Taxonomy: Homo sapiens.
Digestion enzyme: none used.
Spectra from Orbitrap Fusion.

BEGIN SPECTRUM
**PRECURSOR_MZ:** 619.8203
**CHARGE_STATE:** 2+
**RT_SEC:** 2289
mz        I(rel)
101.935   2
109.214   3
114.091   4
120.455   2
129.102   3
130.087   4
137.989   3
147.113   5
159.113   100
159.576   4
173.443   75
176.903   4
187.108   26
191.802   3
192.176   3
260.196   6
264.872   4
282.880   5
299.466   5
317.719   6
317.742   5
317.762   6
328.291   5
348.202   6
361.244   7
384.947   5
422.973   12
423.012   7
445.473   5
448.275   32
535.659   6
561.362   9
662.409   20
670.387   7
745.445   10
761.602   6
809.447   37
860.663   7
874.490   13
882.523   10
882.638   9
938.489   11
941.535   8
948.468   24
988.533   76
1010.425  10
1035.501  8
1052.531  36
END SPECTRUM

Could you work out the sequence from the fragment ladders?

A precursor at m/z 619.8203 with charge 2+ means a neutral mass of 1237.626 Da.

y series, read from the C-terminus, beginning at water plus a proton (19.018):
y1 147.113: +128.095 = K
y2 260.196: +113.083 = L/I
y3 361.244: +101.048 = T
y4 448.275: +87.031 = S
y5 561.362: +113.087 = L/I
y6 662.409: +101.047 = T
y7 809.447: +147.038 = M(+15.99)
y8 938.489: +129.042 = E
y9 1052.531: +114.042 = N
Interval from the last y ion to the full peptide (MH+): 186.10 = a gap that may be S + V (this step gives no order)

Partial sequence: {186.10}NEM(+15.99)TLSTLK. Leu and Ile weigh the same, so both are written L.

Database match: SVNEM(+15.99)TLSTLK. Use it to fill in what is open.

186.10 = SV (calculated 186.100)
Its calculated mass is 1237.622 Da, and the precursor gives 1237.626.

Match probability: 99%
Peaks accounted for: y1 = 147.113 | y2 = 260.196 | y3 = 361.244 | y4 = 448.275 | y5 = 561.362 | y6 = 662.409 | y7 = 809.447 | y8 = 938.489 | y9 = 1052.531 | b2 = 187.108 | y1-H2O = 129.102 | y1-NH3 = 130.087 | y7-CH4SO = 745.445 | y8-CH4SO = 874.490 | y9-CH4SO = 988.533 | y9-NH3 = 1035.501 | a2 = 159.113